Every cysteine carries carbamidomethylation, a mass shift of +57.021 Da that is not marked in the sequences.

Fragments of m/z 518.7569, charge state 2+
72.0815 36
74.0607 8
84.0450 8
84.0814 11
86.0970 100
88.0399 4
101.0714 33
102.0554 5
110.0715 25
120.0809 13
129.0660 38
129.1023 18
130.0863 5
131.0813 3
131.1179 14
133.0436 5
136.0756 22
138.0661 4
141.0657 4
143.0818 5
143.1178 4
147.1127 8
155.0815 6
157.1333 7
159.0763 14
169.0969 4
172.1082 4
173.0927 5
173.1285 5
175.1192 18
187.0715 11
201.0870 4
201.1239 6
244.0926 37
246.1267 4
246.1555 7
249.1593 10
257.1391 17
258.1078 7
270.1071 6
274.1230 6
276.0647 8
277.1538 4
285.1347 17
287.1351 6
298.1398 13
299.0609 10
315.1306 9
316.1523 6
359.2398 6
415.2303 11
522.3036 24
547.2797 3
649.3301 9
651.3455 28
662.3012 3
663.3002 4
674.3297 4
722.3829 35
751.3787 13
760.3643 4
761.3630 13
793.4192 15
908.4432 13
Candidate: GADAAEYLAR
Confidence in the match: 99%
Monoisotopic mass: 1035.4985 Da
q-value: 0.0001
Neutral mass: 1035.499 Da
What each peak is:
immonium E-H2O	84.0450
immonium L/I	86.0970
immonium D	88.0399
a2+	101.0714
immonium E	102.0554
b2+	129.0660
immonium Y	136.0756
int AA	143.0818
int AD-CO	159.0763
int AE-CO	173.0927
y1+	175.1192
int AD	187.0715
int AE	201.0870
b3+	244.0926
y2+	246.1555
int YL-CO	249.1593
int ADA	258.1078
int YL	277.1538
a4+	287.1351
b4+	315.1306
y3+	359.2398
y4+	522.3036
y5+	651.3455
y6+	722.3829
y7+	793.4192
y8+	908.4432

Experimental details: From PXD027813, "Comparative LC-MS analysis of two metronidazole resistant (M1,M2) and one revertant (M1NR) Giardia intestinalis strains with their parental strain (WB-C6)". organism=Giardia lamblia ATCC 50803. Digestion protease: trypsin. Acquired on Q Exactive Plus with HCD.